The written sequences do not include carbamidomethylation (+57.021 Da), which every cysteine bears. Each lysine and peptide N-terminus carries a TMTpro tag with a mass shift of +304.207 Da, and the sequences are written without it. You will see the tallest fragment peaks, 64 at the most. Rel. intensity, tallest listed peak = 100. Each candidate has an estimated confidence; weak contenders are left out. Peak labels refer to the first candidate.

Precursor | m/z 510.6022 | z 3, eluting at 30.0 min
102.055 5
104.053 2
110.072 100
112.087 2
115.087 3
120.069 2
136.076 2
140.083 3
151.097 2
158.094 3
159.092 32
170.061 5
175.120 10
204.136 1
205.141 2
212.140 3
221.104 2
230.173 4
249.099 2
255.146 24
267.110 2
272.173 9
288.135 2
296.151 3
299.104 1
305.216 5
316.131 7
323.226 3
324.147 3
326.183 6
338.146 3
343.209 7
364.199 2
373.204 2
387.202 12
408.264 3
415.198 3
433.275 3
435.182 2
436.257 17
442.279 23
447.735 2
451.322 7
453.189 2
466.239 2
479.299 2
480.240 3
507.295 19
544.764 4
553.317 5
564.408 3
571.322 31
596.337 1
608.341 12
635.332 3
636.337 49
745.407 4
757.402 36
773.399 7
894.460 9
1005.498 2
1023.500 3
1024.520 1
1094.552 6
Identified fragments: imm(H) at 110.072, b3 at 636.337, y6 at 757.402, imm(W) at 159.092, y5 at 571.322, y2-NH3 at 255.146, y4 at 442.279, b2 at 507.295, b1 at 436.257, b4^2 at 387.202, a3 at 608.341, y1 at 175.120, y2 at 272.173, y7 at 894.460, b4 at 773.399, int. WE at 316.131, y3 at 343.209, y3-NH3 at 326.183, y9 at 1094.552, tag ion at 305.216, imm(E) at 102.055, y5-H2O at 553.317, a4 at 745.407, b6^2 at 544.764, int. WEV at 415.198, y8 at 1023.500, int. HW-CO at 296.151, a1 at 408.264, int. HW at 324.147, y1-NH3 at 158.094, b5^2 at 480.240, int. AEH at 338.146, imm(R-NH3) at 112.087, a2 at 479.299, y7^2 at 447.735, int. EH at 267.110, int. WE-CO at 288.135, int. EHW at 453.189, int. EH-H2O at 249.099, imm(M) at 104.053, y8-H2O at 1005.498, int. EHW-H2O at 435.182
Assignment: MAEHWEVAPR (confidence 99%)
Elemental formula: C62[13C]7H105N17[15N]2O18S
Precursor mass error: +4.3 ppm
Share of listed intensity explained: 89%
Cleavages seen: 9 of 9
From protein: YLP motif-containing protein 1 (Ylpm1, Q9R0I7)
Protein's organism: Mus musculus
Precursor neutral mass: 1528.785 Da
Order not shown by the fragments: none

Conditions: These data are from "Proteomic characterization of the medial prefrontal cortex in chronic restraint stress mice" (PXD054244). The specimen is from Mus musculus. Experimental condition: material: medial prefrontal cortex. Protease used: trypsin. For these measurements the instrument was Orbitrap Fusion Lumos.